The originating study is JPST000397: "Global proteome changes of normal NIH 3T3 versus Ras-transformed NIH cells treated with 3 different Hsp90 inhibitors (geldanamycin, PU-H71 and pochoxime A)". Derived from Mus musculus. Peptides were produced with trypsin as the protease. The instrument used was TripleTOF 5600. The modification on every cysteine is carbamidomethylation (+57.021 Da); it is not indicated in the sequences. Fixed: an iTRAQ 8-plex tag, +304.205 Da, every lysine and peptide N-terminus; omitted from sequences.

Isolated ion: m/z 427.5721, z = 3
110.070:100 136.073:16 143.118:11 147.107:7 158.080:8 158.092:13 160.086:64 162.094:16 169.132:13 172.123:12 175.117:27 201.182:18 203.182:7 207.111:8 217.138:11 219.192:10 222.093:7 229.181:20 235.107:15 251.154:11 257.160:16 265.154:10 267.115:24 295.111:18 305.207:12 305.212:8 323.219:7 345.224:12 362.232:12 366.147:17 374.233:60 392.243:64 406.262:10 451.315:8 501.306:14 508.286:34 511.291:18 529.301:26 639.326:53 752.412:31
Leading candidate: SHLMYAVR
Assignment confidence: high
Chemical formula: C50[13C]7H93N16[15N]O14S | Monoisotopic mass: 1279.7014 Da | Precursor error: -5.4 ppm | Bond coverage: 6 of 7 | Measured neutral mass: 1279.694 Da
Labelled peaks: Imm-H 110.070, Imm-Y 136.073, y1-NH3 158.092, y1 175.117, int(YA-CO) 207.111, int(YA) 235.107, y2-NH3 257.160, b2^2 265.154, int(MY-CO) 267.115, int(MY) 295.111, whole tag 305.212, y3 345.224, int(MYA) 366.147, b1 392.243, a2 501.306, y4 508.286, b2-H2O 511.291, b2 529.301, y5 639.326, y6 752.412